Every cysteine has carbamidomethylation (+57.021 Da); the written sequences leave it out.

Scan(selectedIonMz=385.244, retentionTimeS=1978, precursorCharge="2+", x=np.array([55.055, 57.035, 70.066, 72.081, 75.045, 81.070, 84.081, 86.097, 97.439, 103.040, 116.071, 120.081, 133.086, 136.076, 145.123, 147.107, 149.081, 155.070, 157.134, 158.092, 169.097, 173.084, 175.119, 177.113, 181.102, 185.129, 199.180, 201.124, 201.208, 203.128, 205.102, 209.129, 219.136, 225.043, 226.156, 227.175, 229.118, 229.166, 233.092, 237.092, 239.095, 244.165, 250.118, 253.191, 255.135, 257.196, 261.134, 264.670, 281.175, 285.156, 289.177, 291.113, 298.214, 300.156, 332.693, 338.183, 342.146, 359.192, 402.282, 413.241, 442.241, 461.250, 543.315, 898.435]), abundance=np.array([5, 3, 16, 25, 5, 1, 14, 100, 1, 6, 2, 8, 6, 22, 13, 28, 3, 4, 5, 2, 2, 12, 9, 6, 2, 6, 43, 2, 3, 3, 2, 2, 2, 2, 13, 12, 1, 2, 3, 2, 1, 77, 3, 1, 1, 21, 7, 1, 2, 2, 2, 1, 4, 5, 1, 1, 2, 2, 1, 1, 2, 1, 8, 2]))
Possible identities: {"LIALDPK": 0.80}
Fragment annotation: immonium L/I (86.097) | y2 (244.165) | a2 (199.180) | immonium P (70.066) | immonium K-NH3 (84.081) | y2-H2O (226.156) | b2 (227.175) | y5 (543.315) | internal IA (185.129) | internal IA-CO (157.134) | internal ALD (300.156) | b3 (298.214) | internal LD-CO (201.124) | y3 (359.192) | internal LD (229.118) | internal IALD (413.241)

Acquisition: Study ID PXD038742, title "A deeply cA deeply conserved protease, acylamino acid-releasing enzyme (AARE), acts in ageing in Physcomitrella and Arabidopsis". Conditions of this sample: organism: Physcomitrella patens. Digestion: trypsin. Data were collected on Q Exactive.